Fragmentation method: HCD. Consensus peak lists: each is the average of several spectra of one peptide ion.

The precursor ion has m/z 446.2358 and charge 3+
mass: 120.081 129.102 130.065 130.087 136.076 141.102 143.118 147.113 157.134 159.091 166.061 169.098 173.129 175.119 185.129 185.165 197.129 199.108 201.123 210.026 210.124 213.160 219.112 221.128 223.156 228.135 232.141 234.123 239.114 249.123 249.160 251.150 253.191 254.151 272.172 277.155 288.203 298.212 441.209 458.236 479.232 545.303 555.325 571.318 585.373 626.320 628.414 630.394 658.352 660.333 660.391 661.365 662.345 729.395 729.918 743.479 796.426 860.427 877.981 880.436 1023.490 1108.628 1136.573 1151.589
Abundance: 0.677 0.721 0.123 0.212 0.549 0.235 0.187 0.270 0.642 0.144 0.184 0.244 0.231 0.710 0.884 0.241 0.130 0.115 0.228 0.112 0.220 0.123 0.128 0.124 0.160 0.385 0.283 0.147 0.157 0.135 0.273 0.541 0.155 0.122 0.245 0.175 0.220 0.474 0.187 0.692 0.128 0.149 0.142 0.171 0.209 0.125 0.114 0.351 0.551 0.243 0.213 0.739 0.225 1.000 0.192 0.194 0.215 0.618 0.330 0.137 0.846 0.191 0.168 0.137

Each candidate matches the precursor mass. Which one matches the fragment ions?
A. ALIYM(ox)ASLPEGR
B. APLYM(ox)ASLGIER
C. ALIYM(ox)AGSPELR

Answer A: ALIYM(ox)ASLPEGR. b and y ion matches: 8 for A, 2 for B and 6 for C.

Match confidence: 99%
Fragment matches: 136.08 [Y immonium], 157.13 [a2], 175.12 [y1], 185.13 [b2], 232.14 [y2], 277.16 [y5-H2O^2], 298.21 [b3], 441.21 [y4-NH3], 458.24 [y4], 571.32 [y5], 658.35 [y6], 729.40 [y7]